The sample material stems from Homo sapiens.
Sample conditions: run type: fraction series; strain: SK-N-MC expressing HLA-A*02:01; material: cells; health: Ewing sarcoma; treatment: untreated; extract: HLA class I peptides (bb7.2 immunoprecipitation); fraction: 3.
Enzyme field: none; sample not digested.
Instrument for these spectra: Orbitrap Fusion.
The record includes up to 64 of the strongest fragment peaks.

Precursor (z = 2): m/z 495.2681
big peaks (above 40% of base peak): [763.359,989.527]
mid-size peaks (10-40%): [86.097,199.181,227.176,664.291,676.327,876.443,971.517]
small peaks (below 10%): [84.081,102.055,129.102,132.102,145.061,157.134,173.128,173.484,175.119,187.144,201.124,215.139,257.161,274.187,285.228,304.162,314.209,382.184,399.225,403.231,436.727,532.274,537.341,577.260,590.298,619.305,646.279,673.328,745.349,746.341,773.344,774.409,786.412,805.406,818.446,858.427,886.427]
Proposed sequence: LLSGSEERV
Probability correct: 99%
Other contenders: none in contention
Elemental formula: C41H72N12O16
Monoisotopic mass: 988.5189 Da
Matched intensity: 77%
Protein match: Cytoplasmic dynein 1 heavy chain 1 (DYNC1H1, Q14204)
Residues: 1311-1319
Taxon: Homo sapiens
Precursor neutral mass: 988.522 Da
Residues the ladder does not order: none
Ions assigned: 274.187: y2 +RV | 403.231: y3 +E | 532.274: y4 +E | 619.305: y5 +S | 676.327: y6 +G | 763.359: y7 +S | 382.184: y7²⁺ | 876.443: y8 +L | 227.176: b2 +LL | 314.209: b3 +S | 436.727: b8²⁺ | 257.161: y2-NH3 | 745.349: y7-H2O | 858.427: y8-H2O | 199.181: a2 | 989.527: p | 145.061: internal SG | 173.128: internal LS-CO | 201.124: internal LS | 86.097: Imm-L/I | 102.055: Imm-E